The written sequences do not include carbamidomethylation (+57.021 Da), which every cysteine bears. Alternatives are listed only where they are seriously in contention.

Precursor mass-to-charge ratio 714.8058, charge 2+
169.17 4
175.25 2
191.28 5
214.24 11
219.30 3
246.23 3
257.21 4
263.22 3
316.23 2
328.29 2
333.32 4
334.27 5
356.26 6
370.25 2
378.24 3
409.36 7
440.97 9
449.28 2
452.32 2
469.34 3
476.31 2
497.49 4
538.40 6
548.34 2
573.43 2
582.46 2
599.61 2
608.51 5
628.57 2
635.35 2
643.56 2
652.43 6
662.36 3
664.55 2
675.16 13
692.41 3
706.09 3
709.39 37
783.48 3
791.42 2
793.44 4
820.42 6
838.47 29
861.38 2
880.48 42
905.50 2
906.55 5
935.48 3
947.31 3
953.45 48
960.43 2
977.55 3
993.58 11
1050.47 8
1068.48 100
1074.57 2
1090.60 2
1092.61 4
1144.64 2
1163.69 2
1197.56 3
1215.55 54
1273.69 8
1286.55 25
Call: AAAFDDEGNEYAR (almost certain, 99%)
Modified residues: none | Theoretical neutral mass: 1427.5953 Da | Precursor mass error: +1.2 ppm | Observed mass: 1427.597 Da | Order taken from the database: none
Labelled peaks:
169.17 4 ?
175.25 2 y1+
191.28 5 ?
214.24 11 b3+
219.30 3 ?
246.23 3 y2+
257.21 4 ?
263.22 3 ?
316.23 2 ?
328.29 2 ?
333.32 4 a4+
334.27 5 ?
356.26 6 ?
370.25 2 ?
378.24 3 ?
409.36 7 y3+
440.97 9 ?
449.28 2 ?
452.32 2 ?
469.34 3 ?
476.31 2 b5+
497.49 4 ?
538.40 6 y4+
548.34 2 ?
573.43 2 b6-H2O+
582.46 2 ?
599.61 2 ?
608.51 5 y10++
628.57 2 ?
635.35 2 y5-NH3+
643.56 2 ?
652.43 6 y5+
662.36 3 ?
664.55 2 ?
675.16 13 ?
692.41 3 ?
706.09 3 ?
709.39 37 y6+
783.48 3 ?
791.42 2 ?
793.44 4 ?
820.42 6 y7-H2O+
838.47 29 y7+
861.38 2 ?
880.48 42 ?
905.50 2 ?
906.55 5 ?
935.48 3 y8-H2O+
947.31 3 ?
953.45 48 y8+
960.43 2 ?
977.55 3 ?
993.58 11 ?
1050.47 8 y9-H2O+
1068.48 100 y9+
1074.57 2 ?
1090.60 2 ?
1092.61 4 ?
1144.64 2 ?
1163.69 2 ?
1197.56 3 y10-H2O+
1215.55 54 y10+
1273.69 8 ?
1286.55 25 y11+

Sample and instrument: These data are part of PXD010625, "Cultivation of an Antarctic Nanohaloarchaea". Conditions of this sample: run type: fraction series; organism: Candidatus Nanohaloarchaeum antarcticus with Halorubrum lacusprofundi (enrichment co-culture); material: cells (whole cell protein extract); extract: SDS-PAGE gel slice, in-gel trypsin digest; fraction: gel slice below 52 kDa. Digestion: trypsin. Mass spectrometer: Orbitrap Fusion Lumos. MS2 resolution: low (0.5 m/z tolerance).